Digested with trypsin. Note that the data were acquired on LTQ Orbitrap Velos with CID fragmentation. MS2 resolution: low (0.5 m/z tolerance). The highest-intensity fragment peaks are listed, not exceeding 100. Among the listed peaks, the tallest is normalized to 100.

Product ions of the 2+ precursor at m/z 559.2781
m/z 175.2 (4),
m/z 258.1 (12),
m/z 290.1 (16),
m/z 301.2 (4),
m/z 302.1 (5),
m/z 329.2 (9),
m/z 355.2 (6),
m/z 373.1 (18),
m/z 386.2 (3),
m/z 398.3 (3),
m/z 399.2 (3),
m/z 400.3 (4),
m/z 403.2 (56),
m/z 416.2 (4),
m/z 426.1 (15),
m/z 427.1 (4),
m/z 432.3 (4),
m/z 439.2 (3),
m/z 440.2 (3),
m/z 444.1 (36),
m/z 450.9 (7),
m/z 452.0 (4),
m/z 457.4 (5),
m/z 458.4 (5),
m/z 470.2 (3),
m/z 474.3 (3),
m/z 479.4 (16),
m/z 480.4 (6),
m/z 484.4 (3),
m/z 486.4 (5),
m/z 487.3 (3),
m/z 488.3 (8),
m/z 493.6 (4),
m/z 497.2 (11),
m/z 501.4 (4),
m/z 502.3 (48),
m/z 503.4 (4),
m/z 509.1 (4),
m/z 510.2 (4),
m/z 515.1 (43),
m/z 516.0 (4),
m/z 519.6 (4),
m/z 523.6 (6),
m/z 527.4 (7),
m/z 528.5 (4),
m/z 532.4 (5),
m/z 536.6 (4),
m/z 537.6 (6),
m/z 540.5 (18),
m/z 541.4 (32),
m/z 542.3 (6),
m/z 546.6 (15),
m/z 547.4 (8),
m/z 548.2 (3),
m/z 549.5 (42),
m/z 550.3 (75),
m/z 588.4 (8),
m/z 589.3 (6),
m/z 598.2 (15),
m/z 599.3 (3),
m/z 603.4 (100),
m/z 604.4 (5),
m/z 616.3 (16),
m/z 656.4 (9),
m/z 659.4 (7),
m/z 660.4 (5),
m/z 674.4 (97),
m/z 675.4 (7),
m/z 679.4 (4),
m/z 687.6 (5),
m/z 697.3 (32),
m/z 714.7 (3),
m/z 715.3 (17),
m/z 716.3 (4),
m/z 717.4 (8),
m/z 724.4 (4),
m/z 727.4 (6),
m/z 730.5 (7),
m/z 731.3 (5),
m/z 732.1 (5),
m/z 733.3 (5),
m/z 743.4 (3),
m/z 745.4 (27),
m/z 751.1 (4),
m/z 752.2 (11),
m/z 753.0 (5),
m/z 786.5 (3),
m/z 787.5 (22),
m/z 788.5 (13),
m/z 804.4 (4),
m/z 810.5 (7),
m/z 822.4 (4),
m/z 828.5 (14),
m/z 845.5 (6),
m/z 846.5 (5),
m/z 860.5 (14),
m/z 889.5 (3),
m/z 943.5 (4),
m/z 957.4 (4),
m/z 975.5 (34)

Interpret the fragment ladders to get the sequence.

The precursor's neutral mass is 1116.542 Da, given m/z 559.2781 and charge 2+.

y-ion series, C-terminus onward, starting at 19.018 (water plus a proton):
y1 175.2: +156.2 = R
y2 290.1: +114.9 = D
y3 403.2: +113.1 = L/I
y4 502.3: +99.1 = V
y5 603.4: +101.1 = T
y6 674.4: +71.0 = A
y7 745.4: +71.0 = A
y8 860.5: +115.1 = D
y9 975.5: +115.0 = D
Interval from the last y ion to the full peptide (MH+): 142.0 = tentatively A + A

From the N-terminus, the b series, with one proton (1.007) as its origin:
b? 258.1: +257.1 = a gap that fits A + W, or E + K/Q, or R + T (order open)
b? 373.1: +115.0 = D
b? 444.1: +71.0 = A
b? 515.1: +71.0 = A
b? 616.3: +101.2 = T
b? 715.3: +99.0 = V
b? 828.5: +113.2 = L/I
b? 943.5: +115.0 = D
Mass difference, last b ion to MH+ minus H2O: 156.0 = R

These steps get as far as [gap 142.0]DDAATVLDR, leaving the gaps open. Leu and Ile weigh the same, so both are written L.

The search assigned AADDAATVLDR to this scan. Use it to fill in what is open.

142.0 Da is AA, whose residues add up to 142.074.
The peptide's calculated mass is 1116.541 Da.

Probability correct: 99%
Peak assignments:
* 175.2 = y1
* 258.1 = b3
* 290.1 = y2
* 355.2 = b4-H2O
* 373.1 = b4
* 386.2 = y3-NH3
* 403.2 = y3
* 426.1 = b5-H2O
* 427.1 = b5-H2O M+1
* 444.1 = b5
* 479.4 = y9-H2O++
* 488.3 = y9++
* 497.2 = b6-H2O
* 502.3 = y4
* 503.4 = y4 M+1
* 515.1 = b6
* 516.0 = b6 M+1
* 550.3 = p-H2O++
* 598.2 = b7-H2O
* 599.3 = b7-H2O M+1
* 603.4 = y5
* 604.4 = y5 M+1
* 616.3 = b7
* 656.4 = y6-H2O
* 674.4 = y6
* 675.4 = y6 M+1
* 697.3 = b8-H2O
* 715.3 = b8
* 716.3 = b8 M+1
* 727.4 = y7-H2O
* 745.4 = y7
* 810.5 = b9-H2O
* 828.5 = b9
* 860.5 = y8
* 943.5 = b10
* 975.5 = y9